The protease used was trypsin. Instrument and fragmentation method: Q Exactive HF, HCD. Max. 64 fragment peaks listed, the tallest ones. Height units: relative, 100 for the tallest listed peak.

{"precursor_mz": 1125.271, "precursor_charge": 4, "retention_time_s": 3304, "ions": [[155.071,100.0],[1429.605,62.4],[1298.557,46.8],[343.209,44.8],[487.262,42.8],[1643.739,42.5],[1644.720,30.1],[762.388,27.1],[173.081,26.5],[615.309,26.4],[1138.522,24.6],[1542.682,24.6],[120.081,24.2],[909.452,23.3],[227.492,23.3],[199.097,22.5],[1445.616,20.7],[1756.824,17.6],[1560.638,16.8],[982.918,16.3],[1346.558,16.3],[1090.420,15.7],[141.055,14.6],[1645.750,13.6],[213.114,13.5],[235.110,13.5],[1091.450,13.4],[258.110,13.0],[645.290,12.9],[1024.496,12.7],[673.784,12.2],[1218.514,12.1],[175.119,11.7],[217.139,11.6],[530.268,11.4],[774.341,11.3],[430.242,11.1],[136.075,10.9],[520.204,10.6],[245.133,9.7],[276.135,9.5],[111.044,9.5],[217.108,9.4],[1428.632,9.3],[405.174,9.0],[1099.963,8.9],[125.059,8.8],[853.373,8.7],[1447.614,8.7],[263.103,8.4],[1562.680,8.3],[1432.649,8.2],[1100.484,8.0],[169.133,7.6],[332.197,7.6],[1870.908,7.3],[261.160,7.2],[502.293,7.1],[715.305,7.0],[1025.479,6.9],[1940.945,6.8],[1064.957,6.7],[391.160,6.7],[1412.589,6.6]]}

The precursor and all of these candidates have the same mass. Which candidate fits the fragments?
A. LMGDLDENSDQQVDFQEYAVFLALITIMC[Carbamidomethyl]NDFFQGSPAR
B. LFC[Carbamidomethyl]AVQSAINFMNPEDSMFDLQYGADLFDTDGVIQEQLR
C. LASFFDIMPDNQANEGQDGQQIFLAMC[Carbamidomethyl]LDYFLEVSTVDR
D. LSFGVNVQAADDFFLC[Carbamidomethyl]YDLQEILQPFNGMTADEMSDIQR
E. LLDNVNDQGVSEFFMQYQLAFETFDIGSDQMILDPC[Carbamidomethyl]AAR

Candidate A. Matched b and y fragment ions: 25 for A, 2 for B, 1 for C, 1 for D and 2 for E.

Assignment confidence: high, 99%
Assigned peaks: 175.12: y1 | 343.21: y3 | 430.24: y4 | 487.26: y5 | 615.31: y6 | 762.39: y7 | 909.45: y8 | 1024.50: y9 | 1138.52: y10 | 1298.56: y11 | 1429.61: y12 | 715.31: y12(2+) | 1542.68: y13 | 1643.74: y14 | 1756.82: y15 | 1940.95: y17 | 245.13: b2 | 530.27: b5 | 645.29: b6 | 774.34: b7 | 1090.42: b10 | 1218.51: b11 | 1346.56: b12 | 1445.62: b13 | 1560.64: b14 | 1412.59: y12-NH3 | 217.14: a2 | 258.11: int. QE | 261.16: int. FL | 263.10: int. DF | 276.14: int. FQ | 332.20: int. FLA | 391.16: int. DFQ | 520.20: int. DFQE | 120.08: imm. F | 136.08: imm. Y